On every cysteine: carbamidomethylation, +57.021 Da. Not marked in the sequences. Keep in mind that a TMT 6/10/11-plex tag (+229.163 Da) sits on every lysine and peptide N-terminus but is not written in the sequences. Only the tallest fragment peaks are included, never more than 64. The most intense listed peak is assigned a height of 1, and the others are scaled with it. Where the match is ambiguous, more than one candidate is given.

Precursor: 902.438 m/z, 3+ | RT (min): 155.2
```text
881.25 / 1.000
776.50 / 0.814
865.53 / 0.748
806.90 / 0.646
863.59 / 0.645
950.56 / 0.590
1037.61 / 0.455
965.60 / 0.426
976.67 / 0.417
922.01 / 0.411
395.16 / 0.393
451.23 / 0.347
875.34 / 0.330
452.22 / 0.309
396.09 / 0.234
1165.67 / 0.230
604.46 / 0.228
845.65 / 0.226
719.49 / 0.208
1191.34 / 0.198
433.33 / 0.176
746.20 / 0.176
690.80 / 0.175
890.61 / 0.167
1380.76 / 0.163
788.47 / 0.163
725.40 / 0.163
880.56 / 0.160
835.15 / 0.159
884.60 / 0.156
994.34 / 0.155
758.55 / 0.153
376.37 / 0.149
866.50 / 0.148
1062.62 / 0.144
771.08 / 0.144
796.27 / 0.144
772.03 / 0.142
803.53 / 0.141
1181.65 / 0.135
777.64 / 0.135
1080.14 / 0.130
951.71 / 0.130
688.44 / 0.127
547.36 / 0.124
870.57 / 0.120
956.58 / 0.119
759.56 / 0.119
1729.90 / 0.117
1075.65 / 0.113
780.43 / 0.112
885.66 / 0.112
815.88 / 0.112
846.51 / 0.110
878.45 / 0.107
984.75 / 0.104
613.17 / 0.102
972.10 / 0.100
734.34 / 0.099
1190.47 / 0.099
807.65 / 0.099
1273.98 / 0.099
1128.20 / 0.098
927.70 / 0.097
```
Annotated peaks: 376.37 [y1+ +K], 547.36 [y3+ +NG], 604.46 [y4+ +G], 719.49 [y5+ +D], 776.50 [y6+ +G], 863.59 [y7+ +S], 976.67 [y8+ +I], 1075.65 [y9+ +V], 835.15 [y14++], 878.45 [y15++ +S], 688.44 [b4+], 803.53 [b5+ +D], 950.56 [b6+ +F], 1037.61 [b7+ +S], 1380.76 [b10+ +PDM], 690.80 [b10++], 734.34 [b11++ +S], 815.88 [b12++ +Y], 1729.90 [b13+ +V], 865.53 [b13++], 922.01 [b14++ +I], 965.60 [b15++ +S], 994.34 [b16++ +G], 1080.14 [b18++ +DG], 1165.67 [b20++ +NG], 725.40 [b11-H2O++], 806.90 [b12-H2O++], 956.58 [b15-H2O++], 1128.20 [b19-H2O++], 433.33 [y2+ or a2+], 777.64 [y6+ isotope], 951.71 [b6+ isotope]
Likeliest peptide: ACQVDFSPDMSYVISGDGNGK
Reliability: confident, 99%
Other contenders: n/a
Chemical formula: C110[13C]8H183N27[15N]2O39S2 | Calculated monoisotopic mass: 2704.2878 Da | Bond coverage: 14 of 20 | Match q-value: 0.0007 | Species: Homo sapiens | Measured neutral mass: 2704.292 Da | Cleavage: one end was not made by the enzyme

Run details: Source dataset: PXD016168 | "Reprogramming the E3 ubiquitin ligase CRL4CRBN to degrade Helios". The material is from Homo sapiens. Sample details: run type: fraction series; strain: Jurkat; material: cells; health: T-cell acute lymphoblastic leukemia cell line; time: 4 hours; tmt channels: vehicle (DMSO) x3, ALV1 1 µM, ALV2 1 µM; fraction: 18. Protease for the digest: trypsin. The peptide ions were fragmented by CID; the mass spectrometer was Orbitrap Fusion Lumos. Fragment tolerance: 0.5 m/z.